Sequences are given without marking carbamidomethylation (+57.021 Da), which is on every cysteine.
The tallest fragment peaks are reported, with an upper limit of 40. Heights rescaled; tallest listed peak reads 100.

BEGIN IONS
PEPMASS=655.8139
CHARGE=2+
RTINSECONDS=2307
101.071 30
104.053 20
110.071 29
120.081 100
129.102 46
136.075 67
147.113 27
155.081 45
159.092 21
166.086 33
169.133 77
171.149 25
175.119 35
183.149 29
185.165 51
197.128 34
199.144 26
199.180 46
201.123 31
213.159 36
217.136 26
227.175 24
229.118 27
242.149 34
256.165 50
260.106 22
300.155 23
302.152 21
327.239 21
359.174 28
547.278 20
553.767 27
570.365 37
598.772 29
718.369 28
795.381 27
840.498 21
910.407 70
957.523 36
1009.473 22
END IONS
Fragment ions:
mz,ion
166.086,y1 +F
795.381,y7
910.407,y8 +D
1009.473,y9 +V
553.767,y10²⁺ +P
302.152,b3 +FGP
104.053,imm. M
120.081,imm. F
Top hit: FGPVDTSRPGMF (confidence 90%)
Modifications: none
Chemical formula: C59H87N15O17S
Explained intensity: 23%
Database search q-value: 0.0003
Protein: Acyl-CoA-binding domain-containing protein 6 (ACBP6, P57752)
Residues: 38-49
Protein's organism: Arabidopsis thaliana

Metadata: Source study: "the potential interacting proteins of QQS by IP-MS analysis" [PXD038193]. Organism(s): Arabidopsis thaliana. The enzyme used for digestion was trypsin. Instrument: LTQ; fragmentation: HCD.